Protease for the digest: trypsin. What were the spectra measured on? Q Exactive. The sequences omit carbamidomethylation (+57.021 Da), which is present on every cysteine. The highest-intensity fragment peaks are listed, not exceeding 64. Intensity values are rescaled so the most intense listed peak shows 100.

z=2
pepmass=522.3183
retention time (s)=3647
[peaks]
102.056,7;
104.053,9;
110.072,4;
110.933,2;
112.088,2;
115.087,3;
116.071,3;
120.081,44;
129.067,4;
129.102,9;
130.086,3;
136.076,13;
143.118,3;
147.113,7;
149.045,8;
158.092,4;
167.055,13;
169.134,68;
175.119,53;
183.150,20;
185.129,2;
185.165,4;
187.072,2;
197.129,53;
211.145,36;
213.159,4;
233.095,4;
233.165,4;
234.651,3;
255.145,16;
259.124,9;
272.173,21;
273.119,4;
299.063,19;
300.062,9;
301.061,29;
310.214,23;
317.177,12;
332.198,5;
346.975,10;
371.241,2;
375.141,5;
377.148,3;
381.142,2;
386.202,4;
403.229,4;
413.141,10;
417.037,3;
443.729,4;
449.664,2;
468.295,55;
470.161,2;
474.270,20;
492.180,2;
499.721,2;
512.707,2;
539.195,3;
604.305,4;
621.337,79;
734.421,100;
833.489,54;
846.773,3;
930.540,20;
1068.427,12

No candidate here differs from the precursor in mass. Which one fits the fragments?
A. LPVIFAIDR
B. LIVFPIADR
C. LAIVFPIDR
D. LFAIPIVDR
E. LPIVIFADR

A fits best. b and y ions with a match: 9 for A, 3 for B, 4 for C, 3 for D and 5 for E.

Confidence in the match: confident, 99%
Fragment ions: y1 (175.119) | y3 (403.229) | y4 (474.270) | y5 (621.337) | y6 (734.421) | y7 (833.489) | y8 (930.540) | b2 (211.145) | b3 (310.214) | y1-NH3 (158.092) | y2-NH3 (273.119) | y3-NH3 (386.202) | y5-NH3 (604.305) | a2 (183.150) | internal PV-CO (169.134) | internal AI (185.129) | internal VI-CO (185.165) | internal PV (197.129) | internal VI (213.159) | internal IFA (332.198) | imm(R-NH3) (112.088) | imm(F) (120.081)